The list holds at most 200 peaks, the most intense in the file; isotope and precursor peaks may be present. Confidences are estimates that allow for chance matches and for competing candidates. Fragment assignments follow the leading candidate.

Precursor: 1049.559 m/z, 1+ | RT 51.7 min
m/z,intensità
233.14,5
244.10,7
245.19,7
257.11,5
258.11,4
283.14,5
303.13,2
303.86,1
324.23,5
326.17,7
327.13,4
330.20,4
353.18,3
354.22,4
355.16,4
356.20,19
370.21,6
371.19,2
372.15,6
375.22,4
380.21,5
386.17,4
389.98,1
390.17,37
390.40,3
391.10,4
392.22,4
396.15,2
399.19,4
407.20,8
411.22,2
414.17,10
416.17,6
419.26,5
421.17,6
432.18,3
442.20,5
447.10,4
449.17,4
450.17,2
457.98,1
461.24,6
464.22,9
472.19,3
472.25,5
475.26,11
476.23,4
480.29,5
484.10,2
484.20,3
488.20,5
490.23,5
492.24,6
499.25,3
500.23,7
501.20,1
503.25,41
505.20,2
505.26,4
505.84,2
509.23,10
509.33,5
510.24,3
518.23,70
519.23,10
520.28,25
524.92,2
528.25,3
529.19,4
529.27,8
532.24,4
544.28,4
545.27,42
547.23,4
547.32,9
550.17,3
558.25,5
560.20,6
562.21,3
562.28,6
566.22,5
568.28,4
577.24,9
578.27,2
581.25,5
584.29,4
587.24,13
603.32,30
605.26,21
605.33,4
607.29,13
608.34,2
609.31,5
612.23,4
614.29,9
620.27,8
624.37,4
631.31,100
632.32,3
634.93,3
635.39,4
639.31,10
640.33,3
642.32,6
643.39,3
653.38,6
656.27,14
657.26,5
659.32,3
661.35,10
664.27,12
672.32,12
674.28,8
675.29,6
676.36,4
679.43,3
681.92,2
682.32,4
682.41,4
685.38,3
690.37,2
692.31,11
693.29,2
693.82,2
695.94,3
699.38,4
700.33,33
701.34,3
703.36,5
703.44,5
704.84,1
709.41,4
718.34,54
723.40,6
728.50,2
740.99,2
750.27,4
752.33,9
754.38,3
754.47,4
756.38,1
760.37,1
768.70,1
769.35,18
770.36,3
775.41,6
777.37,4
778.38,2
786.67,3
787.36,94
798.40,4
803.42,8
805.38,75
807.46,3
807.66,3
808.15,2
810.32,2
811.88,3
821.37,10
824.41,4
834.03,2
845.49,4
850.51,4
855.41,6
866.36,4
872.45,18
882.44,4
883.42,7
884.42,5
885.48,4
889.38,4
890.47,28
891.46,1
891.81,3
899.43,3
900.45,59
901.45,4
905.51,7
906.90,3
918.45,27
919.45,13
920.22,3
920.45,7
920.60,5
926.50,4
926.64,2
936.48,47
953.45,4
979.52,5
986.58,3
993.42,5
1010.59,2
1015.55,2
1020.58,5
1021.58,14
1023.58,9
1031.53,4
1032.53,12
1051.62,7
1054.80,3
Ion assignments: 245.19 y_2; 258.11 EQ internal; 303.13 QSS internal; 372.15 PYE-H2O internal; 390.17 PYE internal; 419.26 y_4; 421.17 YEQ internal; 432.18 EQSS internal; 475.26 a_4; 503.25 b_4; 518.23 PYEQ internal; 519.23 PYEQ internal isotope; 547.32 y_5; 603.32 a_5; 605.26 PYEQS internal; 614.29 b_5-NH3; 631.31 b_5; 632.32 b_5 isotope; 659.32 y_6-NH3; 676.36 y_6; 700.33 b_6-H2O; 701.34 b_6-H2O isotope; 718.34 b_6; 777.37 a_7; 778.38 a_7 isotope; 787.36 b_7-H2O; 805.38 b_7; 890.47 a_8; 891.46 a_8 isotope; 900.45 b_8-H2O; 901.45 b_8-H2O isotope; 918.45 b_8; 919.45 y_8-NH3; 920.45 y_8-NH3 isotope; 936.48 y_8; 1031.53 precursor-H2O; 1032.53 precursor-NH3
Candidate peptides:
1) LPYEQSSLL (prob. 99%)
Molecular formula: C48H76N10O16 | Calculated monoisotopic mass: 1048.5441 Da | Intensity explained: 50% | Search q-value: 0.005 | Taxon: Homo sapiens | Order taken from the database: P2-Y3

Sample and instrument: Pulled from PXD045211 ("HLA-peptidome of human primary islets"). Biological source: Homo sapiens. Recorded for this sample: material: pancreatic islets; clinical group: non-diabetic donor; treatment: none (untreated); extract: HLA class I-bound peptides (W6/32 immunoprecipitation). Digestion: none; peptides measured without protease treatment. The mass spectrometer was timsTOF SCP.